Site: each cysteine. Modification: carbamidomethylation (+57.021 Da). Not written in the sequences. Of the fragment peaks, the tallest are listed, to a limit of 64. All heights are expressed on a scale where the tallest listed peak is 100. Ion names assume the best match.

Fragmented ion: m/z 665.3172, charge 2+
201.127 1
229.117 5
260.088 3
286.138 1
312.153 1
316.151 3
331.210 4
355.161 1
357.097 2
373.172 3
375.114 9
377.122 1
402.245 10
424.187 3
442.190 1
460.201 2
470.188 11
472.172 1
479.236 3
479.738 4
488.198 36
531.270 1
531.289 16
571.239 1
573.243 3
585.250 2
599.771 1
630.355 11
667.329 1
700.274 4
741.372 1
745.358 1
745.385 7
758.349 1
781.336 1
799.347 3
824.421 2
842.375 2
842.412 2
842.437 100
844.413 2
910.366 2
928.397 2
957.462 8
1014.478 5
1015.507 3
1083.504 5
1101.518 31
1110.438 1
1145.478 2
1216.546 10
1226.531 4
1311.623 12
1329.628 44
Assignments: y3+ +GVR at 331.21, y4+ +A at 402.25, y5+ +E at 531.29, y6+ +V at 630.36, y7+ +D at 745.39, y8+ +P at 842.44, y9+ +D at 957.46, y9++ at 479.24, y10+ +G at 1014.48, y11+ +S at 1101.52, y12+ +D at 1216.55, b2+ +LD at 229.12, b3+ +S at 316.15, b4+ +G at 373.17, b5+ +D at 488.20, b6+ +P at 585.25, b7+ +D at 700.27, b8+ +V at 799.35, b9+ +E at 928.40, y8-H2O+ at 824.42, y11-H2O+ at 1083.50, y12-H2O++ at 599.77, b4-H2O+ at 355.16, b5-H2O+ at 470.19, b8-H2O+ at 781.34, b9-H2O+ at 910.37, a2+ at 201.13, a5+ at 460.20, prec+ at 1329.63, internal DSG at 260.09, internal PDV at 312.15, internal DSGD at 375.11, y9++ 13C at 479.74
Best hit: LDSGDPDVEAGVR [0.99]
PTMs: none
Molecular formula: C54H88N16O23
Calculated monoisotopic mass: 1328.6208 Da
Precursor mass error: -0.7 ppm
Bond coverage: 10 of 12
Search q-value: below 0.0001
Protein: Membrane alanine aminopeptidase (CCNA_01202, A0A0H3C5Y0)
Protein's organism: Caulobacter vibrioides

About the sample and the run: The sample under study is from Caulobacter vibrioides NA1000. Experimental condition: strain: NA1000; medium: PYE. enzyme=trypsin. Instrument | timsTOF Pro.